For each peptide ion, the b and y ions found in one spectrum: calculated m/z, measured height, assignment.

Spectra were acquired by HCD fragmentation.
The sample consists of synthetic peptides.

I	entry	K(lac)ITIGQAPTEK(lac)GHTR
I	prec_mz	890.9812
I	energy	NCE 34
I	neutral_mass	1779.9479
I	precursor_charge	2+
mass	Intensity %	Annotation
175.119	10	y1
276.167	5	y2
314.207	30	b2
413.226	3	y3
415.255	55	b3
470.247	9	y4
499.257	7	y8^2
528.339	3	b4
534.775	3	y9^2
585.361	2	b5
627.315	3	y11^2
670.363	14	y5
683.857	1	y12^2
713.419	1	b6
734.381	5	y13^2
784.456	4	b7
790.923	1	y14^2
799.406	4	y6
900.453	5	y7
997.506	94	y8
1068.543	45	y9
1196.602	17	y10
1253.623	100	y11
1311.715	1	b11
1366.707	28	y12
1467.755	50	y13
1505.796	1	b13
1580.839	2	y14

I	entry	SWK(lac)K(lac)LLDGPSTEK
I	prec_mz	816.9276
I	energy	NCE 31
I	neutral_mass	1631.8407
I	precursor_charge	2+
mass	Intensity %	Annotation
147.113	19	y1
274.119	48	b2
276.155	8	y2
377.203	18	y3
464.235	2	y4
474.235	79	b3
480.256	4	y9^2
561.288	19	y5
580.314	2	y10^2
618.309	100	y6
674.351	11	b4
680.372	26	y11^2
733.336	68	y7
773.412	4	y12^2
787.435	10	b5
846.420	77	y8
900.519	2	b6
959.504	89	y9
1072.567	1	b8
1159.620	61	y10
1169.620	1	b9
1359.737	38	y11

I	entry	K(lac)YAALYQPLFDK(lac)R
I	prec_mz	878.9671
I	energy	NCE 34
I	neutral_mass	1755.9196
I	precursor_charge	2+
mass	Intensity %	Annotation
175.119	12	y1
364.187	34	b2
375.235	90	y2
435.224	79	b3
490.262	8	y3
506.261	19	b4
619.345	8	b5
637.330	6	y4
750.414	3	y5
782.408	4	b6
847.467	100	y6
975.526	30	y7
1138.589	82	y8
1251.673	36	y9
1322.710	40	y10
1393.747	47	y11
1556.811	6	y12

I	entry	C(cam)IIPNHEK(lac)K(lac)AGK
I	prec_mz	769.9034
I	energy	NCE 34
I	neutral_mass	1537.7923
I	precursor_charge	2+
mass	Intensity %	Annotation
147.113	6	y1
204.134	12	y2
275.171	12	y3
471.256	5	y7^2
475.287	7	y4
528.278	6	y8^2
576.804	44	y9^2
633.346	12	y10^2
675.404	13	y5
696.851	1	b11^2
804.446	12	y6
864.403	1	b7
941.505	16	y7
1055.548	9	y8
1064.519	4	b8
1152.601	100	y9
1265.685	14	y10
1392.694	2	b11

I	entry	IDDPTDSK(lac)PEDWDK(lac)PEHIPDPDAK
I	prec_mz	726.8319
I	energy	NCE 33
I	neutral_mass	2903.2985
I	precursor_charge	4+
mass	Intensity %	Annotation
147.113	14	y1
218.150	53	y2
229.118	30	b2
333.177	5	y3
344.145	16	b3
430.230	100	y4
446.730	4	y8^2
511.251	3	y9^2
559.777	6	y10^2
642.309	43	y6
659.836	9	y11^2
717.349	8	y12^2
755.393	7	y7
892.452	4	y8
1021.495	2	y9
1118.548	12	y10
1318.664	5	y11
1433.691	6	y12

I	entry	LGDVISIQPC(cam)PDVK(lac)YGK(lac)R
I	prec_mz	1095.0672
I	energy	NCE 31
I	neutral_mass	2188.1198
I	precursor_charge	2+
mass	Intensity %	Annotation
171.113	2	b2
175.119	17	y1
286.140	64	b3
375.235	4	y2
385.208	100	b4
432.257	23	y3
498.292	43	b5
585.324	29	b6
595.320	27	y4
698.408	12	b7
795.436	28	y5
826.467	16	b8
894.504	28	y6
923.520	1	b9
1009.531	3	y7
1038.525	1	y17^2
1106.584	35	y8
1295.630	1	b12
1363.667	1	y10
1491.726	1	y11
1604.810	1	y12

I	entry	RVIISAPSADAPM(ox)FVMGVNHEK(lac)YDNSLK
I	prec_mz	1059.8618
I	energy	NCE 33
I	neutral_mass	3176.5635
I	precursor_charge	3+
mass	Intensity %	Annotation
147.113	25	y1
256.177	3	b2
260.197	16	y2
347.229	7	y3
369.261	4	b3
461.272	20	y4
482.345	11	b4
505.785	11	b10^2
541.304	10	b11^2
569.377	8	b5
576.299	8	y5
589.830	8	b12^2
603.293	7	y9^2
640.414	46	b6
660.315	4	y10^2
663.348	11	b13^2
738.360	10	y12^2
739.362	15	y6
803.880	11	y13^2
824.499	4	b8
895.536	8	b9
926.949	5	y15^2
939.478	15	y7
1010.563	77	b10
1068.521	12	y8
1081.600	100	b11
1120.054	3	b21^2
1205.580	13	y9
1319.623	17	y10
1325.688	9	b13
1418.691	7	y11
1472.757	5	b14
1475.713	19	y12
1606.753	18	y13
1705.821	5	y14

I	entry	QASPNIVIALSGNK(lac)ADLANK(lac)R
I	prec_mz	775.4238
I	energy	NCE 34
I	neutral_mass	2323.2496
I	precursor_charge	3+
mass	Intensity %	Annotation
175.119	42	y1
200.103	17	b2
287.135	9	b3
375.235	16	y2
489.278	35	y3
498.231	13	b5
560.315	50	y4
611.315	27	b6
673.399	60	y5
710.383	35	b7
788.426	75	y6
823.467	10	b8
859.463	100	y7
894.504	14	b9
918.497	4	b18^2
1059.579	17	y8
1173.622	14	y9
1230.644	43	y10
1265.685	5	b13
1317.676	57	y11
1430.760	12	y12
1501.797	12	y13
1614.881	4	y14

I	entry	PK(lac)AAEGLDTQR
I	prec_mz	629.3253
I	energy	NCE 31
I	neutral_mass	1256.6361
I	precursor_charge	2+
mass	Intensity %	Annotation
175.119	13	y1
285.150	1	b5^2
298.176	66	b2
303.178	3	y2
369.213	35	b3
404.225	27	y3
409.704	1	y7^2
440.250	13	b4
478.240	1	b9^2
480.741	1	y9^2
519.252	7	y4
569.293	8	b5
580.799	7	y10^2
626.314	2	b6
632.336	3	y5
689.358	31	y6
739.398	2	b7
818.400	19	y7
854.425	5	b8
889.437	40	y8
955.473	1	b9
960.474	100	y9
1083.532	1	b10
1160.591	20	y10

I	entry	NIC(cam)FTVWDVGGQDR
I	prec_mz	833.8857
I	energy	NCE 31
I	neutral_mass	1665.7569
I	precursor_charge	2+
mass	Intensity %	Annotation
175.119	54	y1
228.134	43	b2
290.146	9	y2
388.165	51	b3
418.204	2	y3
475.226	10	y4
532.247	55	y5
535.233	3	b4
631.316	68	y6
636.281	6	b5
735.349	4	b6
746.343	44	y7
921.429	1	b7
932.422	100	y8
1031.490	40	y9
1132.538	63	y10
1192.546	1	b10
1279.607	49	y11
1439.637	45	y12

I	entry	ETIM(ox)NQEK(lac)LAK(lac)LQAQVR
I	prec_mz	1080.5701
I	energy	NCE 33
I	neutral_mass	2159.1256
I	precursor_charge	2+
mass	Intensity %	Annotation
175.119	25	y1
231.098	5	b2
274.187	11	y2
344.182	4	b3
402.246	18	y3
473.283	36	y4
491.217	4	b4
601.342	47	y5
605.260	3	b5
714.414	62	y11^2
714.426	62	y6
733.319	3	b6
862.361	2	b7
914.542	60	y7
985.579	100	y8
1062.477	4	b8
1098.663	71	y9
1175.561	3	b9
1246.598	2	b10
1298.779	59	y10
1427.822	55	y11
1555.880	17	y12
1669.923	24	y13

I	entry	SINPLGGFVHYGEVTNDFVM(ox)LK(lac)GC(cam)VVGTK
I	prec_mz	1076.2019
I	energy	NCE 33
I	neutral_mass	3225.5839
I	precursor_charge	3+
mass	Intensity %	Annotation
147.113	22	y1
201.123	66	b2
248.160	17	y2
305.182	100	y3
315.166	43	b3
404.250	64	y4
412.219	11	b4
503.319	21	y5
525.303	5	b5
582.325	3	b6
639.346	3	b7
686.338	7	b13^2
713.875	5	y12^2
720.371	20	y7
786.396	5	b15^2
786.414	5	b8
885.483	2	b9
900.931	3	b17^2
974.465	5	b18^2
1022.542	9	b10
1103.032	2	y19^2
1185.605	9	b11
1242.627	6	b12
1323.141	2	y23^2
1371.669	16	b13
1470.738	10	b14
1570.283	4	y28^2
1571.785	4	b15
1685.828	4	b16
1800.855	6	b17

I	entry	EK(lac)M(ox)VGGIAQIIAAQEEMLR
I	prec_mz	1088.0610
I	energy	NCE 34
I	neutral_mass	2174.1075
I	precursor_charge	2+
mass	Intensity %	Annotation
175.119	38	y1
288.203	6	y2
330.166	38	b2
419.243	11	y3
477.201	23	b3
548.286	9	y4
677.329	9	y5
690.313	6	b6
803.397	7	b7
805.387	23	y6
876.424	27	y7
947.461	65	y8
1060.546	60	y9
1115.577	3	b10
1173.630	48	y10
1301.688	42	y11
1372.725	100	y12
1485.809	13	y13
1542.831	29	y14
1599.852	70	y15
1698.921	25	y16